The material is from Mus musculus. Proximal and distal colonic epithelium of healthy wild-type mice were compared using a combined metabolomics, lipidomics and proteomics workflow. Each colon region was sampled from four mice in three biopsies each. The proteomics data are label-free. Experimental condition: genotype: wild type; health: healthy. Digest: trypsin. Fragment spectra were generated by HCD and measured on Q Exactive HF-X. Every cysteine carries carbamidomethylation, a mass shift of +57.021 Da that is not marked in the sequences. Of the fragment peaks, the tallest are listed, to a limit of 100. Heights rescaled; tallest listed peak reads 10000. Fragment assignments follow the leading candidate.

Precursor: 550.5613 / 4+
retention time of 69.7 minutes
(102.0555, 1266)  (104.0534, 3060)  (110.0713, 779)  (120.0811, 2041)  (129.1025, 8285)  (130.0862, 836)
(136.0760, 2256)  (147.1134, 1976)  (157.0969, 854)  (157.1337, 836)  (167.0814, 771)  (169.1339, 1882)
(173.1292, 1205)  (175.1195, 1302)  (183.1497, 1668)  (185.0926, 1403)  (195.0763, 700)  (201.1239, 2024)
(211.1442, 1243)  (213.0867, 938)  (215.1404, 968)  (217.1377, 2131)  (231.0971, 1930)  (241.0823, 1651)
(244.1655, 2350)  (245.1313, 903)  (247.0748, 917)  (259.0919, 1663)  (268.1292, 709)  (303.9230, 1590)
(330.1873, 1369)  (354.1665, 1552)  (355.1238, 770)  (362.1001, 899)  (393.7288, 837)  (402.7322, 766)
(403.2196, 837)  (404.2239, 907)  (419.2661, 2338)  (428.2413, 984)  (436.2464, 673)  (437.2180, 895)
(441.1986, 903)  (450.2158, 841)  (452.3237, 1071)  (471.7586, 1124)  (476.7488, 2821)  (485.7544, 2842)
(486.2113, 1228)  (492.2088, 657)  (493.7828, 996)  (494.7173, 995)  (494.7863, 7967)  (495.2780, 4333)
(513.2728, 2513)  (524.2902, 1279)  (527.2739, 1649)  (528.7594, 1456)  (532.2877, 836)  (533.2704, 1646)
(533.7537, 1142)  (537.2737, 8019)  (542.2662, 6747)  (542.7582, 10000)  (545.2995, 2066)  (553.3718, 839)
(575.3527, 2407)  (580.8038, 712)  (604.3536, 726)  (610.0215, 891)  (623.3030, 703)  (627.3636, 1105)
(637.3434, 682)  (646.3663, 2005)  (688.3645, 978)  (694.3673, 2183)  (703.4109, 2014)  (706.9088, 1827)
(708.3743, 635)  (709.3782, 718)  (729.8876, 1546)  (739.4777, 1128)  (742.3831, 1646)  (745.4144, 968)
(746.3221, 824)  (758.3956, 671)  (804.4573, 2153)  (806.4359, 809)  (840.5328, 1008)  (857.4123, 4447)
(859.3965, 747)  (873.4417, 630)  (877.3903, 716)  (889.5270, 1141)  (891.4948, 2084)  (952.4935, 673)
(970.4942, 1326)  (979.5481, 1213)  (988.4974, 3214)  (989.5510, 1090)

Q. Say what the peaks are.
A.
147.1134	y1 +K
419.2661	y4 +GSK
575.3527	y6 +GV
703.4109	y8 +GA
804.4573	y9 +T
402.7322	y9++
891.4948	y10 +S
330.1873	y11+++ +P
545.2995	y12++ +T
706.9088	y15++ +PIL
610.0215	y19+++
259.0919	b2 +EE
129.1025	y1-H2O
130.0862	y1-NH3
393.7288	y9-H2O++
241.0823	b2-H2O
354.1665	b3-H2O
441.1986	b4-H2O
979.5481	b9-H2O
646.3663	b12-NH3++
102.0555	a1
231.0971	a2

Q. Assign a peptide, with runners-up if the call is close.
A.
1. EELSSLKPILTPSTGAGVGSKK, 0.99